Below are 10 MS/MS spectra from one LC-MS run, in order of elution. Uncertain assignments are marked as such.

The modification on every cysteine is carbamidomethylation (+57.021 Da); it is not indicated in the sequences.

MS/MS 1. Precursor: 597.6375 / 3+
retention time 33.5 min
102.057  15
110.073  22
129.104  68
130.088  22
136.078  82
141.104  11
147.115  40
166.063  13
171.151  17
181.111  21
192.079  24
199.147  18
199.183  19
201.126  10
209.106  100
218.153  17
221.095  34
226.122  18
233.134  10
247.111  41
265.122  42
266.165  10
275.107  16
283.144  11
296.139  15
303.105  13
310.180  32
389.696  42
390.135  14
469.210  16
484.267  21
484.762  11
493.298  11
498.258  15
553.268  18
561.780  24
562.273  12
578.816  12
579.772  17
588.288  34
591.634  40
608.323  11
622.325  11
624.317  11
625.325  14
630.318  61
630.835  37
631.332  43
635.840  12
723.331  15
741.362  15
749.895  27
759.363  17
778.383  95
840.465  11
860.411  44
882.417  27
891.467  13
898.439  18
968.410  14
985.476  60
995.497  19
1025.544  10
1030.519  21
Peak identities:
ion	m/z
y1 +K	147.115
y2 +Y	310.180
y4 +NE	553.268
y6 +PQ	778.383
y6(2+)	389.696
y7 +I	891.467
y9(2+) +HK	578.816
y10(2+) +N	635.840
y12(2+) +DL	749.895
b12(2+)	741.362
y1-H2O	129.104
y1-NH3	130.088
b2-H2O	275.107
b3-H2O	390.135
b7-H2O	882.417
b8-H2O(2+)	498.258
a1	102.057
a2	265.122
prec-H2O(3+)	591.634
internal PQNE	469.210
internal LNHK	493.298
H immonium	110.073
Y immonium	136.078
Candidates:
#1 EYDLNHKIPQNEYK 99%
PTMs: none | Chemical formula: C80H119N21O26 | Error: +15.1 ppm | Bonds covered: 8 of 13 | Measured neutral mass: 1789.891 Da | Residues whose order the peaks leave open: E1-Y2, D3-L4, H6-K7, P9-Q10, N11-E12
Another precursor seems to contribute: YGLTEPQEEK [z=2] - b2 221.095, y5 630.318, y6 759.363, y7 860.411, y9 1030.519

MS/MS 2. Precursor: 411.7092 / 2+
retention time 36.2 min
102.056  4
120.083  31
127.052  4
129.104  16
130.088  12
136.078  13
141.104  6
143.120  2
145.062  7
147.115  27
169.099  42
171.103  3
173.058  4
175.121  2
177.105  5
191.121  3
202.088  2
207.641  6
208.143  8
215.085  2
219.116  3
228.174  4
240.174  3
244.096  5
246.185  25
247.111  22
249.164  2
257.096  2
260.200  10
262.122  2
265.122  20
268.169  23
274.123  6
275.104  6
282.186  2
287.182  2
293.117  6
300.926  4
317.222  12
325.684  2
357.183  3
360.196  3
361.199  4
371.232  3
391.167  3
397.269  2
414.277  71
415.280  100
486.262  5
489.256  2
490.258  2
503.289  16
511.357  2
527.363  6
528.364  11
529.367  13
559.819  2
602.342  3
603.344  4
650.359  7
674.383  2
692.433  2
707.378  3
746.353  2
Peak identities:
ion	m/z
y1 +K	147.115
y2 +L	260.200
y4 +NE	503.289
y5 +F	650.359
y5(2+)	325.684
y6 +G	707.378
b2 +DG	173.058
y1-H2O	129.104
y1-NH3	130.088
y3-H2O	371.232
y4-NH3	486.262
a2	145.062
internal NEL	357.183
internal FNE	391.167
E immonium	102.056
F immonium	120.083
Candidates:
#1 DGFNELK 99%
PTMs: none | Chemical formula: C36H55N9O13 | Error: +14.5 ppm | Bonds covered: 5 of 6 | Measured neutral mass: 821.404 Da | Residues whose order the peaks leave open: N4-E5

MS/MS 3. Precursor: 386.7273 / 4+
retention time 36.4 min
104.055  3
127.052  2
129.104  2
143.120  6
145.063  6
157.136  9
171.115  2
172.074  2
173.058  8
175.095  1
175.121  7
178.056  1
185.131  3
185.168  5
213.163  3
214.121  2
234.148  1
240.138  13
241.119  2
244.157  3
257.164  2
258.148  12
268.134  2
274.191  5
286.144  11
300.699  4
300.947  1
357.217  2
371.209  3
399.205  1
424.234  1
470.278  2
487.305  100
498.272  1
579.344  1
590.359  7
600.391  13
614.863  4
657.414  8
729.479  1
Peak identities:
ion	m/z
y1 +R	175.121
y10(2+)	579.344
y11(2+) +A	614.863
b8-H2O(2+)	399.205
M immonium	104.055
Candidates:
#1 MALANADKEAILKR 60%
Measured neutral mass: 1542.880 Da

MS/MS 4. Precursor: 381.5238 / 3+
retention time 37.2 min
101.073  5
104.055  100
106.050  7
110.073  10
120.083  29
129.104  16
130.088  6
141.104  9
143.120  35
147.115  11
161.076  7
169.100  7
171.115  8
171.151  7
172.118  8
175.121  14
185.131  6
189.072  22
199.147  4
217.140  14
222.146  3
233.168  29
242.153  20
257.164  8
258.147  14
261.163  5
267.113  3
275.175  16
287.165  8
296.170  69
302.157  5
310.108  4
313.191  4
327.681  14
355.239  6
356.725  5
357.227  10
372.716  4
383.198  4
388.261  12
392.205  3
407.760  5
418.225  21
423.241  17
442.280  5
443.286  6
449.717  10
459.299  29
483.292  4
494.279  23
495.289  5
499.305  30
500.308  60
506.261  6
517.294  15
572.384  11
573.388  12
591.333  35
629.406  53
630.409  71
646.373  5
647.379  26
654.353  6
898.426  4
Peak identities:
ion	m/z
y1 +R	175.121
y3 +GW	418.225
y4 +V	517.294
y5 +H	654.353
y5(2+)	327.681
y6(2+) +E	392.205
y7 +D	898.426
y7(2+)	449.717
y8(2+) +I	506.261
y6-H2O(2+)	383.198
a2	217.140
M immonium	104.055
H immonium	110.073
Candidates:
#1 MIDEHVGWR 99%
PTMs: none | Chemical formula: C50H75N15O14S | Error: +13.7 ppm | Bonds covered: 7 of 8 | Taxon: Carnobacterium divergens | Measured neutral mass: 1141.550 Da | Residues whose order the peaks leave open: G7-W8
Another precursor seems to contribute: MGIALQK [z=2] - y1 147.115, b2 189.072, y2 275.175, b3 302.157, y3 388.261, y4 459.299, y5 572.384, y6 629.406

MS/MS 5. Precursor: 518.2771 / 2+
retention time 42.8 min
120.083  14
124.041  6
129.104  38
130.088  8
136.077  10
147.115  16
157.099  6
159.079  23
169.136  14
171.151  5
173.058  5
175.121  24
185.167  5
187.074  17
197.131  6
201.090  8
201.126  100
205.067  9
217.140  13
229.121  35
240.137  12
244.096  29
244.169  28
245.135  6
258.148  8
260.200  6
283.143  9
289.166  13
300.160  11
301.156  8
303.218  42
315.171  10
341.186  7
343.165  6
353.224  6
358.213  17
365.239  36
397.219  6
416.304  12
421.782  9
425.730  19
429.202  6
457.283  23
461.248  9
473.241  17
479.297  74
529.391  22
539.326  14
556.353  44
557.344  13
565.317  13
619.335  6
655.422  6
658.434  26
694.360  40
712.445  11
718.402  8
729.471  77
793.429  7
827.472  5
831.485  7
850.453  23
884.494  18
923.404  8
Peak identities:
ion	m/z
y1 +R	175.121
y5	619.335
y6 +V	718.402
y7 +I	831.485
b2 +GM(ox)	205.067
b4-CH4SO	353.224
Candidates:
#1 GM(ox)IVLEAMR 70%
#2 IMGEFVNPK with an M+1 precursor 10%
Different peptides fit this precursor.
Measured neutral mass: 1034.540 Da

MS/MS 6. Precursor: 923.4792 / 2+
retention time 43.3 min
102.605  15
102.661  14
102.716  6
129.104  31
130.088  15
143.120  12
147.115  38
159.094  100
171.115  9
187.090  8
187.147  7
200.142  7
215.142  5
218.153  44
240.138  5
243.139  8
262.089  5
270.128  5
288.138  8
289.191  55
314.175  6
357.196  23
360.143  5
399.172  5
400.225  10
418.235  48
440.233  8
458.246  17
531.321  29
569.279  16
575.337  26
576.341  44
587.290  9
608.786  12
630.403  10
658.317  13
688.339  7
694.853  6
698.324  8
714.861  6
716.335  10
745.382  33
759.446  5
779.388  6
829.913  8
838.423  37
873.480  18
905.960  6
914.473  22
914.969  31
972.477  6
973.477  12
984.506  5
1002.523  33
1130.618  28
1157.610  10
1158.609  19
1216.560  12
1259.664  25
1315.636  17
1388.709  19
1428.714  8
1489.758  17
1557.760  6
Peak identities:
ion	m/z
y1 +K	147.115
y2 +A	218.153
y3 +A	289.191
y4 +E	418.235
y5 +I	531.321
y8 +NEV	873.480
y9 +E	1002.523
y10 +K	1130.618
y11 +E	1259.664
y12 +E	1388.709
y12(2+)	694.853
y13 +T	1489.758
y13(2+)	745.382
y14(2+) +W	838.423
b2 +GL	171.115
b3 +W	357.196
b4 +T	458.246
b5 +E	587.290
b6 +E	716.335
b8 +KE	973.477
b10 +NE	1216.560
b10(2+)	608.786
b11 +V	1315.636
b11(2+)	658.317
b12 +I	1428.714
b12(2+)	714.861
b13 +E	1557.760
b13(2+)	779.388
y1-H2O	129.104
y1-NH3	130.088
y2-H2O	200.142
y4-H2O	400.225
y9-H2O	984.506
y14-NH3(2+)	829.913
b4-H2O	440.233
b5-H2O	569.279
b6-H2O	698.324
a2	143.120
a6	688.339
prec-H2O(2+)	914.473
prec-NH3(2+)	914.969
internal IE-CO	215.142
internal IE	243.139
internal WT-H2O	270.128
internal WT	288.138
internal IEA	314.175
internal TEE	360.143
W immonium	159.094
Candidates:
#1 GLWTEEKENEVIEAAK 99%
PTMs: none | Chemical formula: C81H128N20O29 | Error: +15.3 ppm | Bonds covered: 13 of 15 | Taxon: Carnobacterium divergens | Measured neutral mass: 1844.944 Da | Residues whose order the peaks leave open: G1-L2, N9-E10

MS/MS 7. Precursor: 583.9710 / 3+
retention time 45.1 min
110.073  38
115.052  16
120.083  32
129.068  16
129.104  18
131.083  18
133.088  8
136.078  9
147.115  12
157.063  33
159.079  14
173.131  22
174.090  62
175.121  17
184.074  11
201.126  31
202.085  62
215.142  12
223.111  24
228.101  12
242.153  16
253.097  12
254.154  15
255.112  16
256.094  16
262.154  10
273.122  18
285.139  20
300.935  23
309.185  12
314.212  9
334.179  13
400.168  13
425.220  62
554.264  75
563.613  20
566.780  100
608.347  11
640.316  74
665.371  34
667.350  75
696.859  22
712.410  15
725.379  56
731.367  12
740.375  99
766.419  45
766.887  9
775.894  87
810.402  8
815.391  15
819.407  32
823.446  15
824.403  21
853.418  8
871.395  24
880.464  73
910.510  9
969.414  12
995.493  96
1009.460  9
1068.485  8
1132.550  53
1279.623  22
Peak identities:
ion	m/z
y1 +K	147.115
y6	608.347
y7 +G	665.371
y8 +T	766.419
b7	871.395
y1-H2O	129.104
a2	223.111
F immonium	120.083
Y immonium	136.078
Candidates:
#1 SYEKDTFITGGTGVFK 90%
PTMs: none | Chemical formula: C80H120N18O26 | Error: +16.6 ppm | Bonds covered: 5 of 15 | Taxon: Carnobacterium divergens | Measured neutral mass: 1748.891 Da | Residues whose order the peaks leave open: S1-F7, G11-F15

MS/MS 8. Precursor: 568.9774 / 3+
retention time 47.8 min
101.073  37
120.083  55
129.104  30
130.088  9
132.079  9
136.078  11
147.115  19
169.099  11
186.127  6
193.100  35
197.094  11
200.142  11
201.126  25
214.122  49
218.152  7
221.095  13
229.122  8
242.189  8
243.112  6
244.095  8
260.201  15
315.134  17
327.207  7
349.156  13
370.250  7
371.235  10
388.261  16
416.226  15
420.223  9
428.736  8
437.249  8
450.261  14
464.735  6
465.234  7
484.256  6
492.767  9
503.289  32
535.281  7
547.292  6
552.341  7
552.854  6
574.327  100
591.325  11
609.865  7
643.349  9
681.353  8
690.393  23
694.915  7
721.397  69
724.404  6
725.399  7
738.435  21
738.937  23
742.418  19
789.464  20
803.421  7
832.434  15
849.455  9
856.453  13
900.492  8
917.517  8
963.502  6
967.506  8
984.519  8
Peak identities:
ion	m/z
y1 +K	147.115
y2 +L	260.201
y3 +Q	388.261
y4 +D	503.289
y5 +A	574.327
y6 +F	721.397
y7 +Q	849.455
y8 +N	963.502
y14(2+)	803.421
b2 +VN	214.122
b3 +L	327.207
b7	742.418
b8(2+) +N	428.736
b9 +Q	984.519
b9(2+)	492.767
y1-H2O	129.104
y1-NH3	130.088
y2-H2O	242.189
y3-H2O	370.250
y3-NH3	371.235
y7-NH3	832.434
y7-H2O(2+)	416.226
y12-NH3(2+)	681.353
b2-NH3	197.094
b7-H2O	724.404
b7-NH3	725.399
b8-NH3(2+)	420.223
b9-NH3	967.506
b9-NH3(2+)	484.256
a2	186.127
internal NQ	243.112
internal DQ	244.095
internal ADQ	315.134
Q immonium	101.073
F immonium	120.083
Candidates:
#1 VNLKDTANQFADQLK 99%
PTMs: none | Chemical formula: C74H121N21O25 | Error: +15.3 ppm | Bonds covered: 11 of 14 | Measured neutral mass: 1703.910 Da | Residues whose order the peaks leave open: K4-A7

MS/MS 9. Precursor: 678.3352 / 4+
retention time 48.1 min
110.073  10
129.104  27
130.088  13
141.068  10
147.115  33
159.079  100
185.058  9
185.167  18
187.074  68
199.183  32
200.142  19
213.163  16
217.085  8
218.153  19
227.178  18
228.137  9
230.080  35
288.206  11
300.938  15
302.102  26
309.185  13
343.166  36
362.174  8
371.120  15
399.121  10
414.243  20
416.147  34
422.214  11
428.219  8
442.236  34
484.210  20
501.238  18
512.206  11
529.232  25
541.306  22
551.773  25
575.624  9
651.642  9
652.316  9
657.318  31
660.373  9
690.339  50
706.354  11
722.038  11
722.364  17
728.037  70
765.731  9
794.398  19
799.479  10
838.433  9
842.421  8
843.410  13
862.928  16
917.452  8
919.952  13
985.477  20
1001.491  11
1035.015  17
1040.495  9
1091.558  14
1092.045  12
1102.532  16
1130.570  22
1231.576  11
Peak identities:
ion	m/z
y1 +K	147.115
y2 +A	218.153
y6	706.354
y7 +H	843.410
y7(2+)	422.214
y9 +GT	1001.491
y10 +T	1102.532
y10(2+)	551.773
y11 +E	1231.576
y13(2+) +VI	722.364
y15(2+) +GS	794.398
y16(2+) +H	862.928
y16(3+)	575.624
y17(2+) +N	919.952
y18(2+) +M	985.477
y18(3+)	657.318
y19(2+) +V	1035.015
y19(3+)	690.339
y20(2+) +I	1091.558
y20(3+)	728.037
y21(3+) +I	765.731
b2 +DA	187.074
b3 +D	302.102
b4 +N	416.147
b5 +I	529.232
y1-H2O	129.104
y1-NH3	130.088
y2-H2O	200.142
b4-NH3	399.121
b5-NH3	512.206
a2	159.079
a5	501.238
internal IV-CO	185.167
internal II-CO	199.183
internal IV	213.163
internal II	227.178
internal NI	228.137
internal DN	230.080
internal DNI	343.166
H immonium	110.073
Candidates:
#1 DADNIIVMNHGSVIETGTHDELMAK 99%
PTMs: none | Chemical formula: C113H184N32O41S2 | Error: +14.0 ppm | Bonds covered: 17 of 24 | Measured neutral mass: 2709.312 Da | Residues whose order the peaks leave open: D1-A2, G11-S12, V13-I14, G17-T18, D20-M23

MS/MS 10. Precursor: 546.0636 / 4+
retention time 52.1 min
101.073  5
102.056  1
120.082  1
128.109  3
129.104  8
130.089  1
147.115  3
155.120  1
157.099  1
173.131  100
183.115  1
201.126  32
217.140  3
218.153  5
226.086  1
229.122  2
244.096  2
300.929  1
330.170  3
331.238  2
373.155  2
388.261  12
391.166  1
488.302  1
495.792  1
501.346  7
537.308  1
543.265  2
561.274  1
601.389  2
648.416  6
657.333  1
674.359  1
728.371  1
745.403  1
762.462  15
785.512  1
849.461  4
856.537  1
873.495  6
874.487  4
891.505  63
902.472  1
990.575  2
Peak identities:
ion	m/z
y4	488.302
y5 +L	601.389
y7 +AL	785.512
b2 +GV	157.099
b17-NH3(2+)	874.487
a2	129.104
Q immonium	101.073
E immonium	102.056
Candidates:
#1 GVNDQKEQALELAALLANKR 90%
PTMs: none | Chemical formula: C93H161N29O31 | Error: +15.5 ppm | Bonds covered: 4 of 19 | Taxon: Carnobacterium divergens | Measured neutral mass: 2180.225 Da | Residues whose order the peaks leave open: G1-V2, N3-A13, A14-L15, A17-R20
Another precursor seems to contribute: TVENFLGLAK [z=2] - y1 147.115, b2 201.126, y2 218.153, b3 330.170, y3 331.238, y4 388.261, y5 501.346, y6 648.416, y7 762.462, y8 891.505, y9 990.575

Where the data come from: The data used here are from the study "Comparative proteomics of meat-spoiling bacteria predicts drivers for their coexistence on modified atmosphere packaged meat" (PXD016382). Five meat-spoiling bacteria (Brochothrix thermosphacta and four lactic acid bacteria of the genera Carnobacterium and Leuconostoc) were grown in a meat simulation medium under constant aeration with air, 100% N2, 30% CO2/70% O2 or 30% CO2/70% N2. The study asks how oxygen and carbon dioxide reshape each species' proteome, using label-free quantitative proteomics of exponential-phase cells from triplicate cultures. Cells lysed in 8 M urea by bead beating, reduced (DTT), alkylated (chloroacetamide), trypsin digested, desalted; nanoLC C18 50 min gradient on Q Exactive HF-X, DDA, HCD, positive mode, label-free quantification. Experimental condition: material: bacterial cells; medium: meat simulation medium; time: exponential growth phase. Proteins were cut into peptides with trypsin. Instrument: Q Exactive HF-X, HCD.